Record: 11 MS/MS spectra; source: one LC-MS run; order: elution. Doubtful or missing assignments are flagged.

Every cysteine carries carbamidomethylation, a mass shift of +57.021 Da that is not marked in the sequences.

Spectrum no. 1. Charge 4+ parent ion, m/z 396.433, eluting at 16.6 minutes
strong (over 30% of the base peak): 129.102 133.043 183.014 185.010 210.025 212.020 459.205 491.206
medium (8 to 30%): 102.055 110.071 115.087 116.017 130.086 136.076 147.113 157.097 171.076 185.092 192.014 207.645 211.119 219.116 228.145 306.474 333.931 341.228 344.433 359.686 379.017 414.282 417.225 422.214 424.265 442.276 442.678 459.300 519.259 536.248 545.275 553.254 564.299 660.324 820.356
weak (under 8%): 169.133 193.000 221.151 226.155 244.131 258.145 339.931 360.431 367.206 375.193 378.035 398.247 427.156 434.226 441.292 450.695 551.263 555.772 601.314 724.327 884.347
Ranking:
1) ARLTCPCCNM[Oxidation]RK: confident
Monoisotopic mass: 1581.6996 Da
Cleavages seen: 8 of 11
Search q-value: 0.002
Annotation: [(129.10, "y1-H2O"), (130.09, "y1-NH3"), (133.04, "imm(C(cam))"), (147.11, "y1"), (211.12, "b2-NH3"), (228.15, "b2"), (341.23, "b3"), (414.28, "a4"), (424.27, "b4-H2O"), (442.28, "b4"), (442.68, "y6^2"), (459.21, "y7-CH4SO^2"), (491.21, "y7^2"), (564.30, "y4"), (660.32, "y5-CH4SO"), (724.33, "y5"), (820.36, "y6-CH4SO"), (884.35, "y6")]

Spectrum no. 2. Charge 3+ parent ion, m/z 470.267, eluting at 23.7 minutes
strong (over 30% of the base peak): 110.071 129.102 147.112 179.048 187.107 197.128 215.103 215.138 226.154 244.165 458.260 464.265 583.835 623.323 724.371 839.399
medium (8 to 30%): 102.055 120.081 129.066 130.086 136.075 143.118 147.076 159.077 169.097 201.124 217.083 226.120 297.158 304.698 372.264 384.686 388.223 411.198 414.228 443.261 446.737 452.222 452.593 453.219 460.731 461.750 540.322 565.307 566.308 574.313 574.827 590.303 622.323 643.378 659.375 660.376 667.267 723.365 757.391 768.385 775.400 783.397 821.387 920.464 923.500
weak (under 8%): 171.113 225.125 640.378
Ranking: no reliable match

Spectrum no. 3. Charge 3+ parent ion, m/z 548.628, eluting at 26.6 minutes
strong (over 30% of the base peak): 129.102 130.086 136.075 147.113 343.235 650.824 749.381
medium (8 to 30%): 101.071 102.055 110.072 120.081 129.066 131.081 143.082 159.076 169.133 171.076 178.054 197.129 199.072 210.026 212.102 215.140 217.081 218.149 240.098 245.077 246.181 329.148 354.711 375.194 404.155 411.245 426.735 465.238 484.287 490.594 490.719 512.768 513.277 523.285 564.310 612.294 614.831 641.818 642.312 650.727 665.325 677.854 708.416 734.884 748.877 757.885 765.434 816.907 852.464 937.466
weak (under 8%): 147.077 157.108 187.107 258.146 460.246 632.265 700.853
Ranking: none found

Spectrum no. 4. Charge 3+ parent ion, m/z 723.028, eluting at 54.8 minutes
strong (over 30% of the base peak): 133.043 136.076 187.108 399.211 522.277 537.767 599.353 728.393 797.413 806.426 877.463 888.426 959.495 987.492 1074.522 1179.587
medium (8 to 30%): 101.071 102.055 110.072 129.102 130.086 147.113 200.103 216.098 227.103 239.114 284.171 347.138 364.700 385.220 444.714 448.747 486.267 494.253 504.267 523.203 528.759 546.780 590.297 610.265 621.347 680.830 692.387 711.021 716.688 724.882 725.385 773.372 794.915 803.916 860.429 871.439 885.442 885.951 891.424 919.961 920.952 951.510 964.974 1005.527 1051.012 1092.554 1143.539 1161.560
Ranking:
1) RVTELECVSSQANAVHTHK as its M+1 isotope: probable
Monoisotopic mass: 2165.0647 Da
Cleavages seen: 15 of 18
Annotation: [(101.07, "imm(Q)"), (102.06, "imm(E)"), (110.07, "imm(H)"), (129.10, "y1-H2O"), (130.09, "y1-NH3"), (133.04, "imm(C(cam))"), (147.11, "y1"), (187.11, "int. VS"), (200.10, "int. QA"), (216.10, "int. SQ"), (239.11, "int. HT"), (284.17, "y2"), (347.14, "int. CVS"), (364.70, "b6^2"), (385.22, "y3"), (444.71, "b7^2"), (486.27, "b4"), (494.25, "b8^2"), (504.27, "y4-H2O"), (522.28, "y4"), (528.76, "b9-H2O^2"), (537.77, "b9^2"), (546.78, "y10^2"), (590.30, "y11^2"), (599.35, "b5"), (621.35, "y5"), (680.83, "b12^2"), (692.39, "y6"), (716.69, "parent-H2O^3"), (728.39, "b6"), (773.37, "b14^2"), (806.43, "y7"), (860.43, "a7"), (877.46, "y8"), (888.43, "b7"), (959.50, "a8"), (987.49, "b8"), (1005.53, "y9"), (1074.52, "b9"), (1092.55, "y10"), (1143.54, "b10-H2O"), (1161.56, "b10"), (1179.59, "y11")]

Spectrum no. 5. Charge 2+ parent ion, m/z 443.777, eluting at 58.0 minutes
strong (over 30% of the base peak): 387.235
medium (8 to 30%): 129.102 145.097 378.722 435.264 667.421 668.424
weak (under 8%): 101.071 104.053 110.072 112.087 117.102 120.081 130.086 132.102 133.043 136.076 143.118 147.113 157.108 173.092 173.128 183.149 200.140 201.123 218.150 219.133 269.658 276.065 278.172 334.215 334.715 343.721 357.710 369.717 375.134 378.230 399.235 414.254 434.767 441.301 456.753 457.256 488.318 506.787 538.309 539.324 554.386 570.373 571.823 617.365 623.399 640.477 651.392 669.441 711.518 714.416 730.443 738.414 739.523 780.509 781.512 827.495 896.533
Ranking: no peptide assigned

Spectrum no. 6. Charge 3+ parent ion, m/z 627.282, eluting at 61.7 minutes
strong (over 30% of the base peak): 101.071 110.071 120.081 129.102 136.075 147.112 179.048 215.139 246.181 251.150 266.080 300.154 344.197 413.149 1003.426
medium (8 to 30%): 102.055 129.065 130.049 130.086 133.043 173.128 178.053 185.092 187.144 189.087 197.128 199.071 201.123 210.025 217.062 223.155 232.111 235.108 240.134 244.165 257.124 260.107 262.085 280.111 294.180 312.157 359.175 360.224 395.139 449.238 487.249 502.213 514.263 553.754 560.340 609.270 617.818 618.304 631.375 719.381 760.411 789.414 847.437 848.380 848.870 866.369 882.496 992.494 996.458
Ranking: not identified

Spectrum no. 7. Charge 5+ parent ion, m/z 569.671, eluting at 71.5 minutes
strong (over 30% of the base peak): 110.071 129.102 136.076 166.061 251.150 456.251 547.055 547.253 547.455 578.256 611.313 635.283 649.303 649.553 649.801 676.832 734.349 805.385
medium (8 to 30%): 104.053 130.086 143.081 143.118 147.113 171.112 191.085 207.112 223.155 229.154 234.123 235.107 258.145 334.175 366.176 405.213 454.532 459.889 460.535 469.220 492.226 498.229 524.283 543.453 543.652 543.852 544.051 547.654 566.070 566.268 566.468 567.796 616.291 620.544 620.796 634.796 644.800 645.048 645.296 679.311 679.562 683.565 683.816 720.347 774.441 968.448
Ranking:
1) IHDLREQMMNHSMSSGSGSLRTNQK: probable
Monoisotopic mass: 2843.3225 Da
Cleavages seen: 10 of 24
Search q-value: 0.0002
Annotation: [(104.05, "imm(M)"), (110.07, "imm(H)"), (129.10, "y1-H2O"), (130.09, "y1-NH3"), (147.11, "y1"), (223.16, "a2"), (251.15, "b2"), (258.15, "y2-NH3"), (366.18, "b3"), (469.22, "b11^3"), (498.23, "b12^3"), (524.28, "y10^2"), (547.06, "y24^5"), (547.25, "y24^5 M+1"), (547.46, "y24^5 M+2"), (547.65, "y24^5 M+3"), (566.07, "parent-H2O^5"), (566.27, "parent-NH3^5"), (566.47, "parent-NH3^5 M+1"), (567.80, "y11^2"), (611.31, "y12^2"), (634.80, "b10^2"), (676.83, "y13^2"), (720.35, "y14^2")]
Probable second peptide in the scan: GIYAVGDVCGK, 2+, precursor 569.78. Ions: b2 171.11, b3 334.18, b4 405.21, y5 578.26, y6 635.28, y7 734.35, y8 805.39, y9 968.45

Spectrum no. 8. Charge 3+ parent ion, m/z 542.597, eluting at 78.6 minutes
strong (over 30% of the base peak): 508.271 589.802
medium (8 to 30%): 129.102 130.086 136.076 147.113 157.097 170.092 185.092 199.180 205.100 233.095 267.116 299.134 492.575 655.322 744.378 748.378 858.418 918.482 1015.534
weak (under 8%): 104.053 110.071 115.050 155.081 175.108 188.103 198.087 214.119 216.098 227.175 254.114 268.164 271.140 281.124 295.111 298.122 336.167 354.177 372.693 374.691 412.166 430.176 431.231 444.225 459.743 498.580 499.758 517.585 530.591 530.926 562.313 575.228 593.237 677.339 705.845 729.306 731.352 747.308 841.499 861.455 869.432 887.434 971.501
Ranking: no confident match

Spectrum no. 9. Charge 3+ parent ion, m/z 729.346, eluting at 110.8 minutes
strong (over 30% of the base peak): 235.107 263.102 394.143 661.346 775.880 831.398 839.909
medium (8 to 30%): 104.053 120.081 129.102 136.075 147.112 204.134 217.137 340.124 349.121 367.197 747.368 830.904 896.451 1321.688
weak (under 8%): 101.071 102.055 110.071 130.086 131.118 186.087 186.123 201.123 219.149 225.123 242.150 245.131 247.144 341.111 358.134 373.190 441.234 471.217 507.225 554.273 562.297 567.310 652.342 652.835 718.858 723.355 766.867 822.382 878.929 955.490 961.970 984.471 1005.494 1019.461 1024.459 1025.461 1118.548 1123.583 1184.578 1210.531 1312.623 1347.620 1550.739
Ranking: unknown

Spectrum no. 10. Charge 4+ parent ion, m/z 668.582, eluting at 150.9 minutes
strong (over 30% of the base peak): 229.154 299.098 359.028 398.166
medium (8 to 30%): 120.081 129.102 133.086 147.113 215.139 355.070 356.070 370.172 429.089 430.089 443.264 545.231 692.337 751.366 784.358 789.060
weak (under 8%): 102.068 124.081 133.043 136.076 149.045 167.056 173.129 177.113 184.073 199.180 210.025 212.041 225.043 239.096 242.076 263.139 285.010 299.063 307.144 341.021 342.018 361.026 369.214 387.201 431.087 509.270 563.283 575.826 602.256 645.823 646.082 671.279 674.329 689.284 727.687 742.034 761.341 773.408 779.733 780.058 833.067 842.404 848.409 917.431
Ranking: not identified

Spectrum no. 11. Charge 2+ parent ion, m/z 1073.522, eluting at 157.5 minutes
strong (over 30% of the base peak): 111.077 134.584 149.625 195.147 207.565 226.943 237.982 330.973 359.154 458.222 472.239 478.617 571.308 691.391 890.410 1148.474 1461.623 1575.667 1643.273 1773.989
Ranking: no peptide assigned

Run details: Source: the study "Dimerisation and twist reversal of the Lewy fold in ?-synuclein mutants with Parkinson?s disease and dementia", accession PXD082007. In terms of species, the sample is from Homo sapiens. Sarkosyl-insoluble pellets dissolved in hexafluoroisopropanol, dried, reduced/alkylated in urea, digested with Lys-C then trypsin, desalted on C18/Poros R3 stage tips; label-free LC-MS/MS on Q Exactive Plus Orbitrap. The sample: material: brain; extract: sarkosyl-insoluble fraction; method: label-free LC-MS/MS, Q Exactive Plus. The peptides come from proteins digested with trypsin. Fragmentation by HCD.